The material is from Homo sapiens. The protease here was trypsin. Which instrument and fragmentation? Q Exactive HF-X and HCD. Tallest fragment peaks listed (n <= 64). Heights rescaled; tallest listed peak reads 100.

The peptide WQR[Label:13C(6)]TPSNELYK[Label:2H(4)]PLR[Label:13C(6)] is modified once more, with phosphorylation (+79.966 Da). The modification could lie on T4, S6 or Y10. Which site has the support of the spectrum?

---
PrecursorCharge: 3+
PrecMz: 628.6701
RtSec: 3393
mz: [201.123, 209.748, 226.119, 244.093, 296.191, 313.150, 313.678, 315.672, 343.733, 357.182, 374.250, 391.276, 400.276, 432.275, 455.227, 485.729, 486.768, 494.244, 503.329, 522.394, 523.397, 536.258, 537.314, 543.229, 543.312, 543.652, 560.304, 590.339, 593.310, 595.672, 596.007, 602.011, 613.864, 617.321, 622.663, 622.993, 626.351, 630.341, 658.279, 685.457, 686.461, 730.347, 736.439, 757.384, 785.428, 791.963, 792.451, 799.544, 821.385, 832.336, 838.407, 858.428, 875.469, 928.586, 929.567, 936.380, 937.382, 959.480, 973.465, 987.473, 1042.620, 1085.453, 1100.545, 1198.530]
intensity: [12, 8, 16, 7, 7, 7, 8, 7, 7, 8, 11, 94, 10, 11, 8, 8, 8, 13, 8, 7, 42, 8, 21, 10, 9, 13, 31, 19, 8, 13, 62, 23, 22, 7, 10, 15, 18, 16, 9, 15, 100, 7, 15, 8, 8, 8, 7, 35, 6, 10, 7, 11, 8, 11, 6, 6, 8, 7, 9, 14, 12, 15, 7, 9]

Localization to T4 is in line with y10 2+ at 613.864 and b4 at 658.279; localization to S6 is not. With the modification on T4 there is a fit to y10 2+ at 613.864, y5 at 686.461 and y6 at 799.544; with it on Y10 there is not. site: T4 | peptide: WQR[Label:13C(6)]T[Phospho]PSNELYK[Label:2H(4)]PLR[Label:13C(6)].

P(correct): 0.98
Ions assigned: 391.276: y3, 523.397: y4, 686.461: y5, 343.733: y5 2+, 799.544: y6, 400.276: y6 2+, 928.586: y7, 1042.620: y8, 613.864: y10 2+, 785.428: y12 2+, 658.279: b4, 1085.453: b8, 543.229: b8 2+, 1198.530: b9, 374.250: y3-NH3, 736.439: y12-H3PO4 2+, 560.304: b4-H3PO4, 858.428: b7-H3PO4, 987.473: b8-H3PO4, 494.244: b8-H3PO4 2+, 596.007: prec-H3PO4 3+, 622.663: prec-H2O 3+, 622.993: prec-NH3 3+, 244.093: int NE, 296.191: int YK[Label:2H(4)]